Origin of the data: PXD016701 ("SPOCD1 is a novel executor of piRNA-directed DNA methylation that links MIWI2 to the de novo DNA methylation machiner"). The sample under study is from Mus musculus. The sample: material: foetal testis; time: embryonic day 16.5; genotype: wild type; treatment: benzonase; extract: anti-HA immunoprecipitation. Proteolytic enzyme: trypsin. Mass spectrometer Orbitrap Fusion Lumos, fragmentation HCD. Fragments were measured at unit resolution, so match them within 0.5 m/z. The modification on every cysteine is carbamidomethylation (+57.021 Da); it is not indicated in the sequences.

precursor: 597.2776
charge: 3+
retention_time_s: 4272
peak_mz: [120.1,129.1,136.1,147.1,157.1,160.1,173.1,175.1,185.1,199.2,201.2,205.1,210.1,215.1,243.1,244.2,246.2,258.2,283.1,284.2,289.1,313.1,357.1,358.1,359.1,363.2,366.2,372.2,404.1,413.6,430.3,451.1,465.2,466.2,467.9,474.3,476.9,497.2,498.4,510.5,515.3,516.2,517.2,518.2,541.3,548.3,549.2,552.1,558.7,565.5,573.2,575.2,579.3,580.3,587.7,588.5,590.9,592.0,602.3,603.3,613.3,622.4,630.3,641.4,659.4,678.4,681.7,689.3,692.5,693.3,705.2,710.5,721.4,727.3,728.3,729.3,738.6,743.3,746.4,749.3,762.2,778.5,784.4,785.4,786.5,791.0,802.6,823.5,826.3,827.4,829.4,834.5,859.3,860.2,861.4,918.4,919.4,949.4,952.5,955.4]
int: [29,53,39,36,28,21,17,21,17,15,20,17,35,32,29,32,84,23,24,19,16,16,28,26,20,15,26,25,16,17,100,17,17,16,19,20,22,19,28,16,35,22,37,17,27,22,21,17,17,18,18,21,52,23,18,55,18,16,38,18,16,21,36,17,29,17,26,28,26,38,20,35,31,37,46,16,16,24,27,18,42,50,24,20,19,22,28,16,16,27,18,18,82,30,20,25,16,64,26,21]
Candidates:
1. ICNEILTSPCSPENR - 99%
Modifications: only the fixed ones; Calculated monoisotopic mass: 1788.8135 Da; Precursor error: -1.4 ppm; Matched intensity: 23%; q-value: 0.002; Taxon: Mus musculus; Neutral mass: 1788.811 Da; Order taken from the database: I1-E4, T7-S8, P12-E13
Matched peaks: y7^2+ at 430.3, a2 at 246.2, y7 at 859.3, y6 at 762.2, y5 at 602.3, b4 at 517.2, b5 at 630.3, y4 at 515.3, y7 isotope at 860.2, y1-H2O at 157.1, b6 at 743.3, y1 at 175.1, y5 isotope at 603.3, b4 isotope at 518.2, y2 at 289.1